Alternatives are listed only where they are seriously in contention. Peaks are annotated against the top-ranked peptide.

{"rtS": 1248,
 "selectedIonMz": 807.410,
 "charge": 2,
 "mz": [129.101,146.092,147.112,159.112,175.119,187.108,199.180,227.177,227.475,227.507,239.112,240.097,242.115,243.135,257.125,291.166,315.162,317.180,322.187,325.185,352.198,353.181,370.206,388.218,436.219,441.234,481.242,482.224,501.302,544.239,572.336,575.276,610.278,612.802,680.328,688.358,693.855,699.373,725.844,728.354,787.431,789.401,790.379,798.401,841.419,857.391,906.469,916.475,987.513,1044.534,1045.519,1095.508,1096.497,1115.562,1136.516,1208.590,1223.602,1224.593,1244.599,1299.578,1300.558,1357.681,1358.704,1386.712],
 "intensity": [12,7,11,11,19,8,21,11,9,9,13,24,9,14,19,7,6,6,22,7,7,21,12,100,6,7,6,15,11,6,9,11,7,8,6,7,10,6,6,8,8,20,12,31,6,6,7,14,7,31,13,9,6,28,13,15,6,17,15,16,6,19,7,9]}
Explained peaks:
129.101  y1-18
147.112  y1
239.112  b2-18
240.097  b2-17
242.115  internal-PGS
243.135  internal-LE
257.125  b2
291.166  y3
352.198  b3-18
353.181  b3-17
370.206  b3
388.218  y4
481.242  b4-18
482.224  b4-17
501.302  y5
572.336  y6
610.278  b6-17
680.328  b7-18
798.401  parent-18^2
916.475  y9
987.513  y10
1044.534  y11
1095.508  b11-18
1096.497  b11-17
1115.562  y12
1208.590  b12-18
1244.599  y13
1357.681  y14
Best match: QQLEAGASQEALPGSK 99%
Elemental formula: C67H112N20O26
Calculated monoisotopic mass: 1612.8057 Da
Share of listed intensity explained: 57%
Bonds covered: 11 of 15
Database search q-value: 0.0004
Taxon: Bos taurus

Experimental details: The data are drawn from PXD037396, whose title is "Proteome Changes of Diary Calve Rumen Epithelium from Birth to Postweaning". Organism(s): Bos taurus. Sample details: strain: Holstein; material: rumen epithelium. The digesting enzyme was trypsin. Instrument: Q Exactive HF; fragmentation: HCD.